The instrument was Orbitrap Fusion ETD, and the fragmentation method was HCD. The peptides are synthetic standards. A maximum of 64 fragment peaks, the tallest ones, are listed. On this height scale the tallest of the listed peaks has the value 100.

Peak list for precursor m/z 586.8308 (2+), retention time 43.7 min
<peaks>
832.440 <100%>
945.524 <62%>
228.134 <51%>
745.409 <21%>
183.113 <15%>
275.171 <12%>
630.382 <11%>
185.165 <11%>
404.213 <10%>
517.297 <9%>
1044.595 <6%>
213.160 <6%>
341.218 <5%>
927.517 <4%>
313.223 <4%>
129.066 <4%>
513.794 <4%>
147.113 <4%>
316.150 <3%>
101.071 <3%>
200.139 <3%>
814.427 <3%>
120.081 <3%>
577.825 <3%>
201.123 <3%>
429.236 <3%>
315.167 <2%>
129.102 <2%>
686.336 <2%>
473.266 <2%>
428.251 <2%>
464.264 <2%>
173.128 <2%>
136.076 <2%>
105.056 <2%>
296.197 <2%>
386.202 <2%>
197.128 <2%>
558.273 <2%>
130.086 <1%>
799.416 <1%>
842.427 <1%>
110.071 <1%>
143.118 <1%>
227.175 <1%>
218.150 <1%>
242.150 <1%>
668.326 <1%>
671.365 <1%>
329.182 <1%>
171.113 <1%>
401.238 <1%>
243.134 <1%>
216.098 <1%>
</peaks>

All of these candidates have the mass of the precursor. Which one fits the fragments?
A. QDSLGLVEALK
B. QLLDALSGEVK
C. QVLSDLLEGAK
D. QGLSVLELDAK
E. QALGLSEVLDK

The answer is C.

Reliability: very strong
Assignments:
| m/z | ion |
|---|---|
| 832.440 | y8 |
| 945.524 | y9 |
| 228.134 | b2 |
| 745.409 | y7 |
| 275.171 | y3 |
| 630.382 | y6 |
| 185.165 | internal VL-CO |
| 404.213 | y4 |
| 517.297 | y5 |
| 1044.595 | y10 |
| 213.160 | internal VL |
| 341.218 | b3 |
| 927.517 | y9-H2O |
| 313.223 | a3 |
| 129.066 | internal GA |
| 513.794 | y10-H2O²⁺ |
| 147.113 | y1 |
| 316.150 | internal LSD |
| 101.071 | a1 |
| 200.139 | a2 |
| 814.427 | y8-H2O |
| 577.825 | precursor-H2O²⁺ |
| 201.123 | y2-NH3 |
| 429.236 | internal LSDL |
| 129.102 | y1-H2O |
| 473.266 | y9²⁺ |
| 428.251 | b4 |
| 464.264 | y9-H2O²⁺ |
| 386.202 | y4-H2O |
| 130.086 | y1-NH3 |
| 227.175 | internal LL |
| 218.150 | y2 |
| 243.134 | internal LE |